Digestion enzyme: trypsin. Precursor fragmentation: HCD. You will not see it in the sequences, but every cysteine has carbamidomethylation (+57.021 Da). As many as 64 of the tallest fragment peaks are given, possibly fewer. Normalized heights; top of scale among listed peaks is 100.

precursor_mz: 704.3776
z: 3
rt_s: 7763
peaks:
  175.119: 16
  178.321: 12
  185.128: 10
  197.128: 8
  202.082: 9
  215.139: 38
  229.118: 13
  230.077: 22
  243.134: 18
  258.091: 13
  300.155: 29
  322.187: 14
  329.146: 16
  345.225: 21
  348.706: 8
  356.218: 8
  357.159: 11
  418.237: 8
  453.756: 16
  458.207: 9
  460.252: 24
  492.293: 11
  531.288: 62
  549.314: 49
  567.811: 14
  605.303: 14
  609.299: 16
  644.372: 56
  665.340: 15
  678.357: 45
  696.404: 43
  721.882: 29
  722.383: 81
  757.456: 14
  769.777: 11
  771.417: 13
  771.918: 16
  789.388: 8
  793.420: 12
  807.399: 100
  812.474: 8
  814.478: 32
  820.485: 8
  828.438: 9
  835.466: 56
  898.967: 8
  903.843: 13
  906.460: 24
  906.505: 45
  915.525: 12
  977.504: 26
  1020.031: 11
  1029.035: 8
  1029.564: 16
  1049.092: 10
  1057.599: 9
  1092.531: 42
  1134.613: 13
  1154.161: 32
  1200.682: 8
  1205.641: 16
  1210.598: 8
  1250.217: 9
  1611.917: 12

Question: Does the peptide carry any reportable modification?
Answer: No, nothing to report.

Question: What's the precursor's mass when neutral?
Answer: Multiplying (m/z − 1.00728) by 3 gives a neutral mass of 2110.111 Da.

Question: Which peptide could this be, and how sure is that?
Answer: VVHSADLIALDAVEEGGIFR, 0.99

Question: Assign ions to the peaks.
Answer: y1 175.119, y2 322.187, y4 492.293, y5 549.314, y6 678.357, y7 807.399, y8 906.460, y9 977.504, y10 1092.531, b6 609.299, b7 722.383, b8 835.466, b8++ 418.237, b9 906.505, b9++ 453.756, b11 1134.613, b11++ 567.811, b12 1205.641, y7-H2O 789.388, internal IA 185.128, internal DL 229.118, internal ADL 300.155
Likely interfering peptide: ELPCVTPDGHRVPLLVNTGLLADVAR [z=4] - b2 243.134, y3 345.225, y4 460.252, y5 531.288, y6 644.372, y7 757.456, y8 814.478, y9 915.525, y10 1029.564